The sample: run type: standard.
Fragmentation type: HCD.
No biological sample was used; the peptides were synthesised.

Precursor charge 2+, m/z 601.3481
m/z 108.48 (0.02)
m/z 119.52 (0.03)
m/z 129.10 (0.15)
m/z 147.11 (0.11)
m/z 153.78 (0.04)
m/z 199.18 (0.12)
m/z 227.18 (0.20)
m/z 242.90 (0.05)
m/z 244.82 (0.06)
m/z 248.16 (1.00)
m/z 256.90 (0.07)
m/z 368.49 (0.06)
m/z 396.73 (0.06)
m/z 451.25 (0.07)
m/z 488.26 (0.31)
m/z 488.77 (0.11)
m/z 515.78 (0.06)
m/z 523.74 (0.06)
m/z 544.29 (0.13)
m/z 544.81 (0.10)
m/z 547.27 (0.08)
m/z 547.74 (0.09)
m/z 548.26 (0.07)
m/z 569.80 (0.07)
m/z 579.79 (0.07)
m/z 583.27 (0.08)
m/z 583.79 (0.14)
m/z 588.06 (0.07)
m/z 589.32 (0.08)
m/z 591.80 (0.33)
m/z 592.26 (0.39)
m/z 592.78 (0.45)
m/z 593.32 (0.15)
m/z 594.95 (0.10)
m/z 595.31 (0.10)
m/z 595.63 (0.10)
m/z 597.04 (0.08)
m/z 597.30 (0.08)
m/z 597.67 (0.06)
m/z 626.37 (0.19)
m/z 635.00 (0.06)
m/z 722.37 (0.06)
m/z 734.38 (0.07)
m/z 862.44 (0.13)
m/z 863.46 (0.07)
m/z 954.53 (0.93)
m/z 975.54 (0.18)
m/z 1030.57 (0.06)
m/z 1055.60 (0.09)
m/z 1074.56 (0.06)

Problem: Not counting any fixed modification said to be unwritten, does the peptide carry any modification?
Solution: None.

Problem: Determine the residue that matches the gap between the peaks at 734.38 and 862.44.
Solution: Between the peaks lies a gap of 128.06, matching glutamine (Q), for which the residue mass is 128.06.

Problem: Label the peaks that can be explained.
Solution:
147.11	y1 +K
248.16	y2 +T
734.38	y6
862.44	y7 +Q
975.54	y8 +I
488.26	y8²⁺
544.81	y9²⁺ +L
227.18	b2 +IL
954.53	b8
1055.60	b9 +T
129.10	y1-H2O
199.18	a2

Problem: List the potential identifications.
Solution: ILIQQRSDTK, probability 99%

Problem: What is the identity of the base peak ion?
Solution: The ion at m/z 248.16 is y2, corresponding to the last 2 residues (TK), charge 1+.

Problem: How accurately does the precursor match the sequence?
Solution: The m/z calculates to 601.3486, so the error is -0.8 ppm.

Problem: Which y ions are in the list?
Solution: y1, y2, y6, y7, y8 and y9.

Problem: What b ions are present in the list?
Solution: b2, b8 and b9.